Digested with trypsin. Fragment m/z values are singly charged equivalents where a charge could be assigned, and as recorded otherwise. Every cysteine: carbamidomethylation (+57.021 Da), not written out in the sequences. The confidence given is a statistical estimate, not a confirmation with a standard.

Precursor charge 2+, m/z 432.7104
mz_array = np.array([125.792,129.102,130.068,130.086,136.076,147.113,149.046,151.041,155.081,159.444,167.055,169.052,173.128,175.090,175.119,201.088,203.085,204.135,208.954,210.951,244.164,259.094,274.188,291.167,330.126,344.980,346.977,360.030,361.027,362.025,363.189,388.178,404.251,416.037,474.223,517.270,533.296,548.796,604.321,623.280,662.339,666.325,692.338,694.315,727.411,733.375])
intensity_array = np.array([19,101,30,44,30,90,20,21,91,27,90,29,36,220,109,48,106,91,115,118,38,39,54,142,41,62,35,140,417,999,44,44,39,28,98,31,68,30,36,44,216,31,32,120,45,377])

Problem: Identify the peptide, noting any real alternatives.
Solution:
* MAEELSGK | 0.99

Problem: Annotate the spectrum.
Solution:
| m/z | ion |
|---|---|
| 129.102 | y1-H2O |
| 130.086 | y1-NH3 |
| 147.113 | y1 |
| 175.090 | a2 |
| 203.085 | b2 |
| 204.135 | y2 |
| 291.167 | y3 |
| 404.251 | y4 |
| 533.296 | y5 |
| 662.339 | y6 |
| 733.375 | y7 |

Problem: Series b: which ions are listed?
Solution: b2.

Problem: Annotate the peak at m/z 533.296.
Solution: The ion at m/z 533.296 is y5, corresponding to the last 5 residues (ELSGK), charge 1+.